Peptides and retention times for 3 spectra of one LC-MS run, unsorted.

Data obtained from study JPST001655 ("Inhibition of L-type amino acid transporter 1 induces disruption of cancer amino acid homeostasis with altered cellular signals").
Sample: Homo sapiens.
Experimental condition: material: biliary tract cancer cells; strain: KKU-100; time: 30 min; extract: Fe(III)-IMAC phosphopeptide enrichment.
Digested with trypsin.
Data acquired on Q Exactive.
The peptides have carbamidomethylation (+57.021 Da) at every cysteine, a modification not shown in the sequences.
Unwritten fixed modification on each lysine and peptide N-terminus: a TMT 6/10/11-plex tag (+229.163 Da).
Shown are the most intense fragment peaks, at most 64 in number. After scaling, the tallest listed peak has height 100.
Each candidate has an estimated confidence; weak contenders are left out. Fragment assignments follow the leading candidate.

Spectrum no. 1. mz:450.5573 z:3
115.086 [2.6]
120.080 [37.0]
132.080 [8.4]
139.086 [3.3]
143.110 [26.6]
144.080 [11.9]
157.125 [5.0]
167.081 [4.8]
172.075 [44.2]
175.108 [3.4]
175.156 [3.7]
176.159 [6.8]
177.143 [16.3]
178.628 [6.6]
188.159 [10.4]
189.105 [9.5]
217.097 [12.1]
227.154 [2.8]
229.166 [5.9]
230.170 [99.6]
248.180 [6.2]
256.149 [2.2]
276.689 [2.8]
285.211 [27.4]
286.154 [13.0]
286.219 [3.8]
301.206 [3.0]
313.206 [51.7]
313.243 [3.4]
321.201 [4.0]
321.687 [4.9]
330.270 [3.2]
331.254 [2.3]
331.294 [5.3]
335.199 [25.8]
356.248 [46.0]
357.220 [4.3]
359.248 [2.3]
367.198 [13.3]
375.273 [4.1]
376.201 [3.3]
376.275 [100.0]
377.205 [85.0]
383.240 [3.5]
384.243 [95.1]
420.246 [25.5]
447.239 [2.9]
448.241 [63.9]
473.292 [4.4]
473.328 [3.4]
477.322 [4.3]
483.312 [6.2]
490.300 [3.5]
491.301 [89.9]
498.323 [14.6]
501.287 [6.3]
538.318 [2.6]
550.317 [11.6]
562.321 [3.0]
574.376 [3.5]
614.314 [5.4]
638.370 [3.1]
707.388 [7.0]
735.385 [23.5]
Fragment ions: 376.275 [y1], 230.170 [whole tag], 384.243 [b2-CH4SO], 491.301 [y2], 377.205 [b1], 448.241 [b2], 120.080 [F immonium], 420.246 [a2], 707.388 [y4-H3PO4], 614.314 [b4-H3PO4], 473.292 [y2-H2O], 638.370 [y3], 359.248 [y1-NH3]
What it could be:
  M(+15.99)APS(+79.97)FDK, near certain, 99%
RT: 55.0 min

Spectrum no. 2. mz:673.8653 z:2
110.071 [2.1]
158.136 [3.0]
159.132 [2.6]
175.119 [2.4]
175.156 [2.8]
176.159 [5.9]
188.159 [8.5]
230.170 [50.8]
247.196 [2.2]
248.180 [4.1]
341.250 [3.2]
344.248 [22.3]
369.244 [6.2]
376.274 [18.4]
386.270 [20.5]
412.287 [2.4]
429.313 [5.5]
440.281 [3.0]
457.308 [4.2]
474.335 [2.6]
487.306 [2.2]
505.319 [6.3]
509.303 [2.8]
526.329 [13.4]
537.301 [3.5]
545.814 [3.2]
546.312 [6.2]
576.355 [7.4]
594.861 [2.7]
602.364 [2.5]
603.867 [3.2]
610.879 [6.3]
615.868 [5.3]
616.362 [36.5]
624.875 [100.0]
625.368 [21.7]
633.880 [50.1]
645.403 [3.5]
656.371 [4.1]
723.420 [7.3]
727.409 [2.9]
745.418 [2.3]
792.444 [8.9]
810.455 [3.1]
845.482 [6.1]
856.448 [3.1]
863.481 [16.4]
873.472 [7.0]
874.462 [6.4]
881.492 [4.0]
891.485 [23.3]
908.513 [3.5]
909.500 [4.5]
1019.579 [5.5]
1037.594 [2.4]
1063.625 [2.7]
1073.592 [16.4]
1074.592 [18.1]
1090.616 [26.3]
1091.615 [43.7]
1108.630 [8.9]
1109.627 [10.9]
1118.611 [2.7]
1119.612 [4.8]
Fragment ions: 624.875 [precursor-H3PO4++], 230.170 [whole tag], 386.270 [b1], 376.274 [y1], 863.481 [y6-H3PO4], 526.329 [b3-H3PO4], 792.444 [y5-H3PO4], 576.355 [y3], 723.420 [y4], 873.472 [b6-H3PO4], 505.319 [y2], 429.313 [a2], 457.308 [b2], 440.281 [b2-NH3], 487.306 [y2-H2O]
What it could be:
  RAS(+79.97)FAEK, near certain, 99%
RT: 44.1 min

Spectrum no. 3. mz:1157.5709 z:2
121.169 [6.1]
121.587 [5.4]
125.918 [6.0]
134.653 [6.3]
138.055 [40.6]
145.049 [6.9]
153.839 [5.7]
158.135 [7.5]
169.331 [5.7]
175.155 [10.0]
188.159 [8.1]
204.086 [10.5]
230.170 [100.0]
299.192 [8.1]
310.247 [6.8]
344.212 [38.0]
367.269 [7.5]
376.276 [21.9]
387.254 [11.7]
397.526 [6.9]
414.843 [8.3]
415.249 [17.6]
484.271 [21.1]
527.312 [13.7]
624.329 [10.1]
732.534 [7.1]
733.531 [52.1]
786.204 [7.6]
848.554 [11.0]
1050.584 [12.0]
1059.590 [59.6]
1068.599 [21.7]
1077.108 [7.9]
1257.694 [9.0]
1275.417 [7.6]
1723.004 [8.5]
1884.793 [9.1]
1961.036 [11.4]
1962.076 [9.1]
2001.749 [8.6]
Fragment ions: 230.170 [whole tag], 733.531 [y2], 344.212 [b1], 376.276 [y1], 484.271 [b3-H3PO4], 415.249 [b2], 387.254 [a2], 848.554 [y3]
What it could be:
  NAS(+79.97)AS(+79.97)FQELEDKK, near certain, 99%
RT: 68.3 min